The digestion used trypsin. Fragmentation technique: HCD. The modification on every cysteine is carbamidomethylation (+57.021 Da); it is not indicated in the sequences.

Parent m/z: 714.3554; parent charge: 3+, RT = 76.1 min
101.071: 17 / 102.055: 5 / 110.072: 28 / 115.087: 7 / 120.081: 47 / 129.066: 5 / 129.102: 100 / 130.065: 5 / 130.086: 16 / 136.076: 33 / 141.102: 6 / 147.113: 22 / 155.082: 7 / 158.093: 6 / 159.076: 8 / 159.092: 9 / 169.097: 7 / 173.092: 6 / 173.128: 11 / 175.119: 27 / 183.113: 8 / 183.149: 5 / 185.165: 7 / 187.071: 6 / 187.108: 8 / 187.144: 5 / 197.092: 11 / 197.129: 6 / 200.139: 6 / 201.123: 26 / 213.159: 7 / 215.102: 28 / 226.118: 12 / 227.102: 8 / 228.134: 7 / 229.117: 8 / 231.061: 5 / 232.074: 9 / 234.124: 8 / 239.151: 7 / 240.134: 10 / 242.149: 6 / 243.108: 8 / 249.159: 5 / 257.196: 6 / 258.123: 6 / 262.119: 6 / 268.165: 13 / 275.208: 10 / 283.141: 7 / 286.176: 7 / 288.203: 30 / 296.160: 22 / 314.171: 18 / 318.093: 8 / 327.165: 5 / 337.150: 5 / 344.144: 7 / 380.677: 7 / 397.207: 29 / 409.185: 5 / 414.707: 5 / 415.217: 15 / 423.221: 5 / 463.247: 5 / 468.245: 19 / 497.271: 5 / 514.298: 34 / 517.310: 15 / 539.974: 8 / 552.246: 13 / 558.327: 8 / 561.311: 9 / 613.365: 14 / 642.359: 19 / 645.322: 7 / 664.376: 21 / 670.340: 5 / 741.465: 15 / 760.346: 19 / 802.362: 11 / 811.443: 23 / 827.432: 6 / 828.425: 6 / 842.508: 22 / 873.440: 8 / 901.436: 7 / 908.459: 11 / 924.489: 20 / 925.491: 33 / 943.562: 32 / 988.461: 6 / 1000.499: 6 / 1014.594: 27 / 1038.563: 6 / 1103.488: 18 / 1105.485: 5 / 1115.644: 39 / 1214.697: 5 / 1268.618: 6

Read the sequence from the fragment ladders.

Precursor (3+) at m/z 714.3554: neutral mass 2140.044 Da.

y-ion series, C-terminus onward, starting at 19.018 (water plus a proton):
y1 147.113: +128.095 = K
y2 275.208: +128.095 = K
y4 517.310: +242.102 = a gap that fits N + Q (order open)
y5 664.376: +147.066 = F
y6 811.443: +147.067 = F
y7 925.491: +114.048 = N
y8 1038.563: +113.072 = L/I
y10 1268.618: +230.055 = perhaps D + D
Subtracting the last y ion from MH+: 872.43 = a stretch that the mass alone does not identify

With a proton (1.007) as the starting point, the b ladder from the N-terminus reads:
b2 257.196: +256.189 = perhaps K + K
b(n) 645.322: +388.126 = a stretch that the mass alone does not identify
b(n) 760.346: +115.024 = D
b(n) 873.440: +113.094 = L/I
b(n) 988.461: +115.021 = D
b(n) 1103.488: +115.027 = D

Partial sequence: (256.189 Da)(388.126 Da)DLDDLNFF(242.102 Da)KK. L stands for leucine or isoleucine, which have the same mass.

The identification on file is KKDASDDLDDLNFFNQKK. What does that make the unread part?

256.189 = KK (calculated 256.190)
388.126 = DASD (calculated 388.123)
242.102 = NQ (calculated 242.102)
The peptide's calculated mass is 2140.044 Da.

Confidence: 99%
Marked peaks: 101.071 [immonium Q], 120.081 [immonium F], 129.102 [b2²⁺], 130.086 [y1-NH3], 147.113 [y1], 257.196 [b2], 275.208 [y2], 318.093 [SDD internal], 344.144 [DDL internal], 380.677 [b7²⁺], 409.185 [NFF internal], 463.247 [y7²⁺], 517.310 [y4], 552.246 [b10²⁺], 645.322 [b6], 664.376 [y5], 760.346 [b7], 811.443 [y6], 873.440 [b8], 908.459 [y7-NH3], 925.491 [y7], 988.461 [b9], 1038.563 [y8], 1103.488 [b10], 1268.618 [y10]